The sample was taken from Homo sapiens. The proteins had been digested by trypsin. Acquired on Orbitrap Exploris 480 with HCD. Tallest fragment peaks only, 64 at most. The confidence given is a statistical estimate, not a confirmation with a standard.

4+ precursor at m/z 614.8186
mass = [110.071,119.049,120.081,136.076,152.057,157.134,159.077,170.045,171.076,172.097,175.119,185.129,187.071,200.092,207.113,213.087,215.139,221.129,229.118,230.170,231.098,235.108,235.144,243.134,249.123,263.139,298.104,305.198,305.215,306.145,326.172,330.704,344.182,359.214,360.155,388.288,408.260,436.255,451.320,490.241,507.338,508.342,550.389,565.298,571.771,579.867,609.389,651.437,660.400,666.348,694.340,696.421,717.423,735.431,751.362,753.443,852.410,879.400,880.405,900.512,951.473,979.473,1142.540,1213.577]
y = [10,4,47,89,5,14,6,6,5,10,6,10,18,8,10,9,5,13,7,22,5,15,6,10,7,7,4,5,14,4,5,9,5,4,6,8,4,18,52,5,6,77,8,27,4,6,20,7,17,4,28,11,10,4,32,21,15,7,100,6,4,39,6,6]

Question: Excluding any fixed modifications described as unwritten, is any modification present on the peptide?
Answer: Yes (a TMTpro tag on the N-terminus and a TMTpro tag on K17).

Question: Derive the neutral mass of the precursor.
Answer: That works out to 2455.245 Da: (m/z − 1.00728) × 4.

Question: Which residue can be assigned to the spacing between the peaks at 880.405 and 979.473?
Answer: The two peaks differ by 99.068; this matches valine (V), residue mass 99.068.

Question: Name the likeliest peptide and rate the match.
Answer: [+304.2071]-MEEGEVYAIETFGSTGK[+304.2071] [confident]

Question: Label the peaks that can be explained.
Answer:
mz,ion
451.320,y(1)
508.342,y(2)
609.389,y(3)
305.198,y(3)^2
696.421,y(4)
753.443,y(5)
900.512,y(6)
436.255,b(1)
565.298,b(2)
694.340,b(3)
751.362,b(4)
880.405,b(5)
979.473,b(6)
1142.540,b(7)
1213.577,b(8)
735.431,y(5)-H2O
408.260,a(1)
666.348,a(3)
852.410,a(5)
951.473,a(6)
157.134,int AI-CO
159.077,int TG
185.129,int AI
187.071,int EG
207.113,int YA-CO
213.087,int ET-H2O
215.139,int IE-CO
221.129,int TF-CO
229.118,int EV
231.098,int ET
235.108,int YA
235.144,int VY-CO
243.134,int IE
249.123,int TF
263.139,int VY
306.145,int TFG
326.172,int IET-H2O
344.182,int IET
120.081,imm(F)
136.076,imm(Y)
305.215,tag ion